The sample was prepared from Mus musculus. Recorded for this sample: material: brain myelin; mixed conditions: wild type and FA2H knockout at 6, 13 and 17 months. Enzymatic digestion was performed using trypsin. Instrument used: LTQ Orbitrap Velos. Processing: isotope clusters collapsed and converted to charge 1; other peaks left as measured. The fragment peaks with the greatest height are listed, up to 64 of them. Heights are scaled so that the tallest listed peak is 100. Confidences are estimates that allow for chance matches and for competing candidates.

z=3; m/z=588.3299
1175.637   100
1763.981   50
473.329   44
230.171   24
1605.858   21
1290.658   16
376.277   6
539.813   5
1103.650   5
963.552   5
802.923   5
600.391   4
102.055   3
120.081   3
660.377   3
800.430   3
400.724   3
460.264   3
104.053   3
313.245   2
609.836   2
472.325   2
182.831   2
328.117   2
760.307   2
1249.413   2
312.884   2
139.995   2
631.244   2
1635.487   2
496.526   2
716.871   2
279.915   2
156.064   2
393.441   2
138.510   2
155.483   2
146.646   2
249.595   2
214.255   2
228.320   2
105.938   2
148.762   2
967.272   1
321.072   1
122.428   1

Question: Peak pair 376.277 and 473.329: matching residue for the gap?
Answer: Here the gap is 97.052, a match for proline (P) with its residue mass of 97.053.

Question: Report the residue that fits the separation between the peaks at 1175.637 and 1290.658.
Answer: Gap of 115.021 observed, consistent with residue mass 115.027 for aspartate (D).

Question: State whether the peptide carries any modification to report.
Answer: Yes, it is modified: a TMT 6/10/11-plex tag on the N-terminus, deamidation on N8 and a TMT 6/10/11-plex tag on K11.

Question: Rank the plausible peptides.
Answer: (+229.16)-TEISFRPN(+0.98)DPK(+229.16), probability 95%

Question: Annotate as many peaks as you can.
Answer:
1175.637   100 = b8
1763.981   50 = none
473.329   44 = y2
230.171   24 = cleaved tag
1605.858   21 = none
1290.658   16 = b9
376.277   6 = y1
539.813   5 = none
1103.650   5 = none
963.552   5 = b6
802.923   5 = none
600.391   4 = none
102.055   3 = immonium E
120.081   3 = immonium F
660.377   3 = b4
800.430   3 = y5
400.724   3 = y5++
460.264   3 = b2
104.053   3 = none
313.245   2 = none
609.836   2 = none
472.325   2 = none
182.831   2 = none
328.117   2 = int PN(+0.98)D
760.307   2 = none
1249.413   2 = none
312.884   2 = none
139.995   2 = none
631.244   2 = none
1635.487   2 = none
496.526   2 = none
716.871   2 = none
279.915   2 = none
156.064   2 = none
393.441   2 = none
138.510   2 = none
155.483   2 = none
146.646   2 = none
249.595   2 = none
214.255   2 = none
228.320   2 = none
105.938   2 = none
148.762   2 = none
967.272   1 = none
321.072   1 = none
122.428   1 = none

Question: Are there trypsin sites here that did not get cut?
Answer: None present.

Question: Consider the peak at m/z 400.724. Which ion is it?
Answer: Identity of m/z 400.724: y5++ - the last 5 residues (PNDPK), charge 2+.

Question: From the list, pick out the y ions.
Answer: y1, y2 and y5.